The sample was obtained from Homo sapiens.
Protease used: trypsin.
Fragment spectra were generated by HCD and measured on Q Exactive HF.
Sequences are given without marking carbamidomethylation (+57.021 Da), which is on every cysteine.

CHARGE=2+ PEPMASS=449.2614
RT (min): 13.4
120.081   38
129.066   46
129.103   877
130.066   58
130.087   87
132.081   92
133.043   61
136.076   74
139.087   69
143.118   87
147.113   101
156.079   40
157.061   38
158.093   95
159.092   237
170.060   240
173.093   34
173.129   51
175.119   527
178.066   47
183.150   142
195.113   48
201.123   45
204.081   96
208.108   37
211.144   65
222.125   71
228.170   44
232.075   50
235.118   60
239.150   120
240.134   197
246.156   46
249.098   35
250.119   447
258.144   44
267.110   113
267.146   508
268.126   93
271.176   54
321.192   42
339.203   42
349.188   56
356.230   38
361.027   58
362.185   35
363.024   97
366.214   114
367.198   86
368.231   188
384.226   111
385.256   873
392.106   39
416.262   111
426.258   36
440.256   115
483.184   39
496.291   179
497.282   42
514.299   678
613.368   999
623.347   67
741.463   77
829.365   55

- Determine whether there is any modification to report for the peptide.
  Yes, it bears formylation on the N-terminus.

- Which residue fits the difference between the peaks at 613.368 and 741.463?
  The gap is 128.095, which matches lysine (K), residue mass 128.095.

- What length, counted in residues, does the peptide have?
  7 amino acid residues.

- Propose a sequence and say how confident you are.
  [Formyl]-QKVEPLR - 0.85; another sequence or form - 0.15

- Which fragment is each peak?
  129.07: a1
157.06: b1
158.09: y1-NH3
175.12: y1
183.15: internal PL-CO
211.14: internal PL
228.17: internal KV
267.15: b2-H2O
268.13: b2-NH3
271.18: y2-NH3
356.23: a3
366.21: b3-H2O
367.20: b3-NH3
368.23: y3-NH3
384.23: b3
385.26: y3
440.26: parent-H2O++
496.29: y4-H2O
514.30: y4
613.37: y5
741.46: y6

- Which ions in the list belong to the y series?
  y1, y3, y4, y5 and y6.

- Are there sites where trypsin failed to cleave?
  1 left uncut: after K2.

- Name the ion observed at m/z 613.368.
  The peak at m/z 613.368 is y5: the last 5 residues (VEPLR), charge 1+.

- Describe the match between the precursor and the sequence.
  Theoretical m/z 449.2613; mass error +0.3 ppm.